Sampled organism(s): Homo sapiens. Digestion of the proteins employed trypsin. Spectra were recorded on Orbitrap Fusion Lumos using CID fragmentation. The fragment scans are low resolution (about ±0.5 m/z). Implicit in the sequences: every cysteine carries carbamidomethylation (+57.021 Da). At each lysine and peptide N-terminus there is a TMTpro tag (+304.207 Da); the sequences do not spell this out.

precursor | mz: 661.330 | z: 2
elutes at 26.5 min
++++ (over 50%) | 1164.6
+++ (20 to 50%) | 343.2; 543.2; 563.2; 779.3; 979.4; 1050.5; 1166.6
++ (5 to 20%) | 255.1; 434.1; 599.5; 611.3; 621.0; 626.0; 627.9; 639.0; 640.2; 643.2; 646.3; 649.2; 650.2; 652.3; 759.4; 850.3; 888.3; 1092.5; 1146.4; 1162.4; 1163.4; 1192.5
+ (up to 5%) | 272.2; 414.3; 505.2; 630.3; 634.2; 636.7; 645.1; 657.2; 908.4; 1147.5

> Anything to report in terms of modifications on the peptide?
Modifications to report: none.

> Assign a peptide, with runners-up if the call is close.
{"EESEAEAPR": "99%"}

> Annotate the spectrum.
y2-17 at 255.1, y3 at 343.2, b1 at 434.1, y5 at 543.2, b2 at 563.2, b3 at 650.2, parent-18^2 at 652.3, y7 at 759.4, b4 at 779.3, b5 at 850.3, y8 at 888.3, b6 at 979.4, b7 at 1050.5

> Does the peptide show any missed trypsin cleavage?
No missed sites.

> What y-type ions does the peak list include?
y3, y5, y7 and y8.

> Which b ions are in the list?
b1, b2, b3, b4, b5, b6 and b7.